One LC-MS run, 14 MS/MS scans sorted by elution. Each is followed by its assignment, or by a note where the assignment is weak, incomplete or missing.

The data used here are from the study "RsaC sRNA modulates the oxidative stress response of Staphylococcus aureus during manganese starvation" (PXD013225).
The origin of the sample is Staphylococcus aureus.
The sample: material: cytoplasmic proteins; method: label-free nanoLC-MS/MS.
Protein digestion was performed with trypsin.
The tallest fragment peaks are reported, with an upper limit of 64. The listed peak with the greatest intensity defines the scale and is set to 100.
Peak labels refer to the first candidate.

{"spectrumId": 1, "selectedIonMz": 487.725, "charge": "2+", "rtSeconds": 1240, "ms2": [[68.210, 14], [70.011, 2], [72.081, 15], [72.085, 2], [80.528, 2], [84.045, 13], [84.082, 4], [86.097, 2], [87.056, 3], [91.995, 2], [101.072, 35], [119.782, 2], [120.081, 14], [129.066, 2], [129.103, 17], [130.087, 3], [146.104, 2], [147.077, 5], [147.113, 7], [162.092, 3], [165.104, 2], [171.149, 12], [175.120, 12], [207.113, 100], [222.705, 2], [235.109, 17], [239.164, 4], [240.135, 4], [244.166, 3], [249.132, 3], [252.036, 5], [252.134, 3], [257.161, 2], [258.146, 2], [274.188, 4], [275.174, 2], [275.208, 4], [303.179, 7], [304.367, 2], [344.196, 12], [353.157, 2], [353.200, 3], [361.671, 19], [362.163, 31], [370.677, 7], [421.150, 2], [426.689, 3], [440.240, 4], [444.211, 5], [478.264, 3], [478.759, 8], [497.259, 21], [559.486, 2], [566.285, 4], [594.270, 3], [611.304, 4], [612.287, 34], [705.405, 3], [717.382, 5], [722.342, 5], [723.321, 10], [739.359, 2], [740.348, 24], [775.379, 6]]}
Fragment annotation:
  175.12 y1 +R
  303.18 y2 +Q
  440.24 y3 +H
  497.26 y4 +G
  249.13 y4 2+
  612.29 y5 +N(deam)
  740.35 y6 +Q
  370.68 y6 2+
  444.21 y7 2+ +F
  235.11 b2 +SF
  723.32 y6-NH3
  362.16 y6-NH3 2+
  207.11 a2
  84.05 imm. Q-NH3
  101.07 imm. Q
  120.08 imm. F
Rank 1: SFQN(deam)GHQR (99%)
Mods: deamidation on N4

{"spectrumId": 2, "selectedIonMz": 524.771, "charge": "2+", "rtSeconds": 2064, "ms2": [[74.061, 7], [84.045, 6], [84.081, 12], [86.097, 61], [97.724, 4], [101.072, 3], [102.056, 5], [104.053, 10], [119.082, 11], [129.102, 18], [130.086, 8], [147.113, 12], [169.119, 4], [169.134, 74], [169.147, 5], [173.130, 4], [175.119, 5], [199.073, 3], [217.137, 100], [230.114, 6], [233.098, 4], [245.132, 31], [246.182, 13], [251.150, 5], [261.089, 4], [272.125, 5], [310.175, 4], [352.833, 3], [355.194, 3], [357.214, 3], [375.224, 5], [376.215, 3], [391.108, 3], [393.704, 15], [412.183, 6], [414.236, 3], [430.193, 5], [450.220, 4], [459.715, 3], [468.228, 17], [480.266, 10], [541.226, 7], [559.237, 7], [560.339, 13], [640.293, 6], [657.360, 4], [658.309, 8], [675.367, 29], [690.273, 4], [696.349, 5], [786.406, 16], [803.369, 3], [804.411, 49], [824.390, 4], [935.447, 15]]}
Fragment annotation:
  147.11 y1 +K
  246.18 y2 +V
  375.22 y3 +E
  560.34 y5 +GK
  675.37 y6 +N(deam)
  804.41 y7 +E
  935.45 y8 +M
  468.23 y8 2+
  245.13 b2 +LM
  803.37 b7
  129.10 y1-H2O
  130.09 y1-NH3
  357.21 y3-H2O
  657.36 y6-H2O
  786.41 y7-H2O
  393.70 y7-H2O 2+
  459.72 y8-NH3 2+
  217.14 a2
  233.10 internal ME-CO
  261.09 internal ME
  414.24 internal GKEV
  430.19 internal EN(deam)GK
  84.05 imm. E-H2O
  84.08 imm. K-NH3
  86.10 imm. L/I
  102.06 imm. E
  104.05 imm. M
Rank 1: LMEN(deam)GKEVK (99%)
Mods: deamidation on N4

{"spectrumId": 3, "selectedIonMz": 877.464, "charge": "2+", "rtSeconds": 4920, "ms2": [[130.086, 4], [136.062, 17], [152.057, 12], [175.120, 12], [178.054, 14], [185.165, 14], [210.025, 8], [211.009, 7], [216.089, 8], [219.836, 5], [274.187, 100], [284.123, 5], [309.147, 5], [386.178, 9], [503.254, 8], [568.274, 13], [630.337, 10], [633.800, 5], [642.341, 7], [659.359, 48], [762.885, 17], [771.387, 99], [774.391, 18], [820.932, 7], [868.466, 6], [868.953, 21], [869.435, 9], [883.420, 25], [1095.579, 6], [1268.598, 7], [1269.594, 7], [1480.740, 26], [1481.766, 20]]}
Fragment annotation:
  175.12 y1 +R
  274.19 y2 +V
  659.36 y5 +NRD
  774.39 y6 +N(deam)
  771.39 y14 2+
  820.93 y15 2+ +V
  1095.58 b11
  1480.74 b14 +NRD
  642.34 y5-NH3
  762.89 y14-NH3 2+
  185.17 a2
  868.47 prec-H2O 2+
  868.95 prec-NH3 2+
  284.12 internal PGE
  386.18 internal N(deam)NR
  568.27 internal PGEGNI
Rank 1: LVPGEGNITVN(deam)NRDVR (90%)
Mods: deamidation on N11

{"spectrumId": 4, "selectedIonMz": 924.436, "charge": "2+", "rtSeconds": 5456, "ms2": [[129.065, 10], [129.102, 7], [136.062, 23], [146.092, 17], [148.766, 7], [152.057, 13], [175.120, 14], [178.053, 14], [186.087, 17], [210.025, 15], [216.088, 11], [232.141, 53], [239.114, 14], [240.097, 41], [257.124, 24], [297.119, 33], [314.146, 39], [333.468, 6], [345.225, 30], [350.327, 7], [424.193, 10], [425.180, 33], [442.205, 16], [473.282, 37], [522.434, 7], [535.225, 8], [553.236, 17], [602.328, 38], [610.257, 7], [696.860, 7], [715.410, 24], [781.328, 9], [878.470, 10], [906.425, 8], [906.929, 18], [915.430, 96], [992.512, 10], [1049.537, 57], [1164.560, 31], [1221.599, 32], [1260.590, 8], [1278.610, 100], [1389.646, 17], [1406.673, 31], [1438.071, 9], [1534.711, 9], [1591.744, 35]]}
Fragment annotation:
  175.12 y1 +R
  232.14 y2 +G
  345.23 y3 +I
  473.28 y4 +Q
  602.33 y5 +E
  715.41 y6 +L
  878.47 y7 +Y
  992.51 y8 +N
  1049.54 y9 +G
  1164.56 y10 +N(deam)
  1221.60 y11 +G
  1278.61 y12 +G
  1406.67 y13 +Q
  1534.71 y14 +Q
  1591.74 y15 +G
  257.12 b2 +QQ
  314.15 b3 +G
  442.21 b4 +Q
  1260.59 y12-H2O
  1389.65 y13-NH3
  239.11 b2-H2O
  240.10 b2-NH3
  297.12 b3-NH3
  424.19 b4-H2O
  425.18 b4-NH3
  553.24 b5-NH3
  610.26 b6-NH3
  781.33 b8-H2O
  915.43 prec-H2O 2+
  186.09 internal QG
Rank 1: QQGQQGGN(deam)GNYLEQIGR (99%)
Mods: deamidation on N8

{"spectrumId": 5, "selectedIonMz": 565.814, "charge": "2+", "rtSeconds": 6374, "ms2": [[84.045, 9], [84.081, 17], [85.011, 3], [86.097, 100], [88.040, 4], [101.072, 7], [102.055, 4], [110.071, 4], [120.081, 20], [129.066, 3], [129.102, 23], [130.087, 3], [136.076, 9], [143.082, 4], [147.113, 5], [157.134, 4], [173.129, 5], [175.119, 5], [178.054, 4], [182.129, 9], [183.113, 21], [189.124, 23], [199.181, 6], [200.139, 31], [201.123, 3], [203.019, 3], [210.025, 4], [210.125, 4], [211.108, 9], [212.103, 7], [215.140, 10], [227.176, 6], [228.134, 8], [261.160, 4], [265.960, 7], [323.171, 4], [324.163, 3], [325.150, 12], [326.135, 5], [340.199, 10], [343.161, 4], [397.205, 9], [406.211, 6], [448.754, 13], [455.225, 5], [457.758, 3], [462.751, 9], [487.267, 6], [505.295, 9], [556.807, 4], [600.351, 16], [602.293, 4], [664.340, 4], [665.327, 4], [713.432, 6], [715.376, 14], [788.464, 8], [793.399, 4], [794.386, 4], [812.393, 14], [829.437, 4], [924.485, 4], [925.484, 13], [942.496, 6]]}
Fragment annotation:
  189.12 y2 +IG
  788.46 y7
  228.13 b2 +QV
  343.16 b3 +D
  942.50 b8
  210.13 b2-H2O
  211.11 b2-NH3
  325.15 b3-H2O
  326.14 b3-NH3
  664.34 b6-H2O
  665.33 b6-NH3
  812.39 b7-NH3
  406.21 b7-H2O 2+
  924.49 b8-H2O
  925.48 b8-NH3
  462.75 b8-H2O 2+
  101.07 a1
  200.14 a2
  556.81 prec-H2O 2+
  199.18 internal LI-CO
  212.10 internal PN
  227.18 internal LI
  261.16 internal FL
  340.20 internal PNK
  455.23 internal DPNK
  487.27 internal PNKF
  600.35 internal PNKFL
  713.43 internal PNKFLI
  84.05 imm. Q-NH3
  84.08 imm. K-NH3
  86.10 imm. L/I
  88.04 imm. D
  120.08 imm. F
Rank 1: QVDPNKFLIG (40%)

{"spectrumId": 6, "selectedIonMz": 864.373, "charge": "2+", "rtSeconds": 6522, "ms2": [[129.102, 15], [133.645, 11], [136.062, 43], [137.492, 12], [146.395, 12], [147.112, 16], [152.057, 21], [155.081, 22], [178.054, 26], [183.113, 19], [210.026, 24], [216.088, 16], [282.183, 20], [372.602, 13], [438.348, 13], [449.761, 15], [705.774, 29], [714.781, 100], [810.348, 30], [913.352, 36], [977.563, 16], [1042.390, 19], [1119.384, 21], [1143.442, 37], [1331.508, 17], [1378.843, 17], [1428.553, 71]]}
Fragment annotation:
  147.11 y1 +K
  810.35 y7
  913.35 y8 +C
  1042.39 y9 +E
  1143.44 y10 +T
  1331.51 y12 +GM
  1428.55 y13 +P
  714.78 y13 2+
  129.10 y1-H2O
  705.77 y13-H2O 2+
  183.11 b2-H2O
  282.18 b3-H2O
  155.08 internal PG
Rank 1: ISVPGMTECPNCGEYK (90%)
Mods: none

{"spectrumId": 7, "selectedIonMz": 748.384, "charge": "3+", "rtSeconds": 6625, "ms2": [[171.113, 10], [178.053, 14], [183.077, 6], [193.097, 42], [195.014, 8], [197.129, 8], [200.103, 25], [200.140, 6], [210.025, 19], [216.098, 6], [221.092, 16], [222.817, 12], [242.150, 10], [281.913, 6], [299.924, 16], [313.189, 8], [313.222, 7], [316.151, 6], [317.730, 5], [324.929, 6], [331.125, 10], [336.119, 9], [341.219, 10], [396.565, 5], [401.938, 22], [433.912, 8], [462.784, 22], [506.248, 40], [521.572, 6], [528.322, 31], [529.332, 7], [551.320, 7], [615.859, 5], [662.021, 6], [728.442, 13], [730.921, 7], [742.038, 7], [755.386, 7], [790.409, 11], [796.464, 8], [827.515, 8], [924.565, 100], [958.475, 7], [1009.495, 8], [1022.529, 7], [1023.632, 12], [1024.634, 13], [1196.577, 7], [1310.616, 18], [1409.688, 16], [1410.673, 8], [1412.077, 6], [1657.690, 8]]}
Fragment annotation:
  528.32 y4
  728.44 y6 +SI
  827.52 y7 +V
  924.57 y8 +P
  462.78 y8 2+
  1023.63 y9 +V
  1022.53 y18 2+
  200.10 b2 +AQ
  183.08 b2-NH3
  1024.63 y9 isotope
Rank 1: AQQN(deam)GEFDSEIVPVSIPQRK (85%)
Mods: deamidation on N4

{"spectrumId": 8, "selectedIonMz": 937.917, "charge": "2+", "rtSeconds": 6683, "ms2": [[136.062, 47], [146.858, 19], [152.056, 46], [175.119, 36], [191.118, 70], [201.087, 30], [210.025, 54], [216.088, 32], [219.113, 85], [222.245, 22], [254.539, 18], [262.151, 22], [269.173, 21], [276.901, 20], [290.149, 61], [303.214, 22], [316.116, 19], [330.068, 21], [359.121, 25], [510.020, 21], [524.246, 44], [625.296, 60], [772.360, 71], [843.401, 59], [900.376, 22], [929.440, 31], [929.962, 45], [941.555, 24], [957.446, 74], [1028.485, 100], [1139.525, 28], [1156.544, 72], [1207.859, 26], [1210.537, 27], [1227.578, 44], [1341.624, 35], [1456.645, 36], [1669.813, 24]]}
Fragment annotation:
  175.12 y1 +R
  524.25 y4 +SFD
  625.30 y5 +T
  772.36 y6 +F
  843.40 y7 +A
  957.45 y8 +N
  1028.49 y9 +A
  1156.54 y10 +Q
  1227.58 y11 +A
  1341.62 y12 +N
  1456.65 y13 +D
  219.11 b2 +AF
  290.15 b3 +A
  1139.53 y10-NH3
  1210.54 y11-NH3
  900.38 b9-H2O
  191.12 a2
  201.09 internal AE
  316.12 internal AED
  359.12 internal EDN
Rank 1: AFAEDNAQANAFTSFDR (99%)
Mods: none

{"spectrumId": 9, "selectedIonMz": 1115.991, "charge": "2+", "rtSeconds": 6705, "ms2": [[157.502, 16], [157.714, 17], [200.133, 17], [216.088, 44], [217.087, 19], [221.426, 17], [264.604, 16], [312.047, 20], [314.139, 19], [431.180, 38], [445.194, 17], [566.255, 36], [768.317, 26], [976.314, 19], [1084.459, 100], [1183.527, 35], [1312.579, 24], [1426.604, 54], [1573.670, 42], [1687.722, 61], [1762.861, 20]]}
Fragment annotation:
  566.26 y4
  768.32 y6 +SN(deam)
  1084.46 y10
  1183.53 y11 +V
  1312.58 y12 +E
  1426.60 y13 +N
  1573.67 y14 +F
  1687.72 y15 +N
  431.18 b4
  445.19 internal SEDI
Rank 1: VSEDINFNEVSTGASN(deam)DFER (90%)
Mods: deamidation on N16

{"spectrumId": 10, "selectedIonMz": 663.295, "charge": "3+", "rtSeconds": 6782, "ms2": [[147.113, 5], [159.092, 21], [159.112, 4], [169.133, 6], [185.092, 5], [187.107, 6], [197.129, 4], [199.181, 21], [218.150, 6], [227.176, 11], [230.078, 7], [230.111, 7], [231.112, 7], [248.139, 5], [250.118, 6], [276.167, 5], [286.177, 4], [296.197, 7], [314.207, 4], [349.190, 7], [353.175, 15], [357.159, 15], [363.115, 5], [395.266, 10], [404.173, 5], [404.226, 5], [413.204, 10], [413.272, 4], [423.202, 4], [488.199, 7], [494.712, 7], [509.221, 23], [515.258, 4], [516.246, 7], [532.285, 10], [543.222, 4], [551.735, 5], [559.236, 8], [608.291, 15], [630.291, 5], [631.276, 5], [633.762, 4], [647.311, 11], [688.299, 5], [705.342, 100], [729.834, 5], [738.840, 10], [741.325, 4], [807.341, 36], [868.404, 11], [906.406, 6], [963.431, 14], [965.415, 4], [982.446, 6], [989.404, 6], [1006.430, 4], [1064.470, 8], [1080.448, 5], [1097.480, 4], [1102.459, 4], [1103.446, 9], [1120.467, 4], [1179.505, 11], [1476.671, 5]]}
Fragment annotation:
  147.11 y1 +K
  218.15 y2 +A
  349.19 y3 +M
  509.22 y4 +C(cam)
  608.29 y5 +V
  705.34 y6 +P
  353.18 y6 2+
  868.40 y7 +Y
  982.45 y8 +N
  1097.48 y9 +D
  404.23 b3 +QFK
  1006.43 b8
  1120.47 b9 +N
  965.42 y8-NH3
  1080.45 y9-NH3
  515.26 b4-H2O
  516.25 b4-NH3
  630.29 b5-H2O
  631.28 b5-NH3
  688.30 b6-NH3
  989.40 b8-NH3
  494.71 b8-H2O 2+
  1102.46 b9-H2O
  1103.45 b9-NH3
  551.74 b9-H2O 2+
  633.76 b10-NH3 2+
  248.14 a2
  169.13 internal PV-CO
  197.13 internal PV
  230.08 internal DN
  357.16 internal PVC(cam)
  363.12 internal C(cam)MA
  488.20 internal PVC(cam)M
  559.24 internal PVC(cam)MA
  159.09 imm. W
Rank 1: QFKEN(deam)GWDNYPVC(cam)MAK (95%)
Mods: deamidation on N5 and carbamidomethylation on C13

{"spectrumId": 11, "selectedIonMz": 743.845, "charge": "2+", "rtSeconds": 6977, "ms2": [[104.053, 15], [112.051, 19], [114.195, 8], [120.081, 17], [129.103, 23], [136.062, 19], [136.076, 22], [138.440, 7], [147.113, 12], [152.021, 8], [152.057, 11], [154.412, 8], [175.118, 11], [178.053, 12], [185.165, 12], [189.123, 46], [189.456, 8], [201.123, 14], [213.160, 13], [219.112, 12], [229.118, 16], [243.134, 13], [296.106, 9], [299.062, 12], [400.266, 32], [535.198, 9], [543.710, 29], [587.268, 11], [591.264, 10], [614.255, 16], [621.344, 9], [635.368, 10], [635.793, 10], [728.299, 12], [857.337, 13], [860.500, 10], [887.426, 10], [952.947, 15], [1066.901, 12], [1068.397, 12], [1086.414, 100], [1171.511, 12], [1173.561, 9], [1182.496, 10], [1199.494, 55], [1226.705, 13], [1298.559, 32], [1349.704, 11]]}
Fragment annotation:
  189.12 y2 +LG
  614.26 b5
  728.30 b6 +N
  857.34 b7 +E
  1086.41 b9 +ND
  543.71 b9 2+
  1199.49 b10 +L
  1298.56 b11 +V
  1068.40 b9-H2O
  535.20 b9-NH3 2+
  185.17 internal LV-CO
  201.12 internal DL-CO
  213.16 internal LV
  229.12 internal DL
  120.08 imm. F
Rank 1: VHDDFNENDLVLG (99%)
Mods: none

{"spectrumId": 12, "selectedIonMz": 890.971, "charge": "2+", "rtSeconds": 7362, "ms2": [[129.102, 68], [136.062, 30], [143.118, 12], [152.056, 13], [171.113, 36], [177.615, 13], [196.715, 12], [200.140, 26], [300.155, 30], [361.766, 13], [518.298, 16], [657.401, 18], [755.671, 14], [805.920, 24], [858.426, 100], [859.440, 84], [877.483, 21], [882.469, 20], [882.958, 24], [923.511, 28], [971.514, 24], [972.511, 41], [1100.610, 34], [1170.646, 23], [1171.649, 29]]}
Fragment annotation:
  518.30 y4
  858.43 y7 +PQD
  971.51 y8 +L
  1170.65 y10 +AK
  171.11 b2 +AV
  300.16 b3 +E
  143.12 a2
  972.51 y8 isotope
  1171.65 y10 isotope
Rank 1: AVEYFAKLPQDITER at M+1 (90%)
Mods: none

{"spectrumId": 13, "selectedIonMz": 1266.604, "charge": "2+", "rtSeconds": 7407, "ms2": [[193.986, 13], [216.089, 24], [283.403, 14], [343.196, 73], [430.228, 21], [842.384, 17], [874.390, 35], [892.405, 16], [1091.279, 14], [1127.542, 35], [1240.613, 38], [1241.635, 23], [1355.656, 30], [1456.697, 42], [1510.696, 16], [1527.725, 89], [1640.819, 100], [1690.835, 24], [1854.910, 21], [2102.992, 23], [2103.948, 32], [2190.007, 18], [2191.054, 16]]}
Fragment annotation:
  343.20 y3 +PVQ
  430.23 y4 +S
  842.38 y8
  1127.54 y10 +RE
  1240.61 y11 +I
  1355.66 y12 +D
  1456.70 y13 +T
  1527.73 y14 +A
  1640.82 y15 +L
  892.41 b8
  1690.84 b15
  2102.99 b19
  2190.01 b20 +S
  1510.70 y14-NH3
  874.39 b8-H2O
Rank 1: EIYGTDNVLATDIREPEADSPVQ (90%)
Mods: none

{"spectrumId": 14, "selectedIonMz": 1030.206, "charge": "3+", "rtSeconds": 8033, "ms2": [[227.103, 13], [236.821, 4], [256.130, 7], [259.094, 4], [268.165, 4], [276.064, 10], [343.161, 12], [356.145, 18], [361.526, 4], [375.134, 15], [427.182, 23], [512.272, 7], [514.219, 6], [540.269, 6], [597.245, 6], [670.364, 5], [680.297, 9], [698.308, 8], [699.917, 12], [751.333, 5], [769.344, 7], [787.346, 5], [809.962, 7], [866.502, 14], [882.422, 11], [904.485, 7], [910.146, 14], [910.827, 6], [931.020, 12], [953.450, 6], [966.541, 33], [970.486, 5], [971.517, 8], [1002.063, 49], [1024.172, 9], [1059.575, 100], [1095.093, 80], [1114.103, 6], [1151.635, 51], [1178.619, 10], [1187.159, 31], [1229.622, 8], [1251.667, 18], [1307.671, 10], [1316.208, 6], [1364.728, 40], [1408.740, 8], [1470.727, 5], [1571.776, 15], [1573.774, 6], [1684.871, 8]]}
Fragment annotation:
  699.92 y13 2+
  809.96 y15 2+ +GY
  866.50 y16 2+ +I
  931.02 y17 2+ +E
  966.54 y18 2+ +A
  1002.06 y19 2+ +A
  1059.58 y20 2+ +N(deam)
  1095.09 y21 2+ +A
  1151.64 y22 2+ +L
  1187.16 y23 2+ +A
  1251.67 y24 2+ +E
  1316.21 y25 2+ +E
  1364.73 y26 2+ +P
  787.35 b8
  1307.67 y25-NH3 2+
  256.13 b3-H2O
  343.16 b4-H2O
  698.31 b7-H2O
  769.34 b8-H2O
  882.42 b9-H2O
  953.45 b10-H2O
  227.10 internal PE
  259.09 internal EE
  356.15 internal PEE
  427.18 internal PEEA
  540.27 internal PEEAL
Rank 1: TATSPEEALAN(deam)AAEIGYPVVVRPSYVLGGR (90%)
Mods: deamidation on N11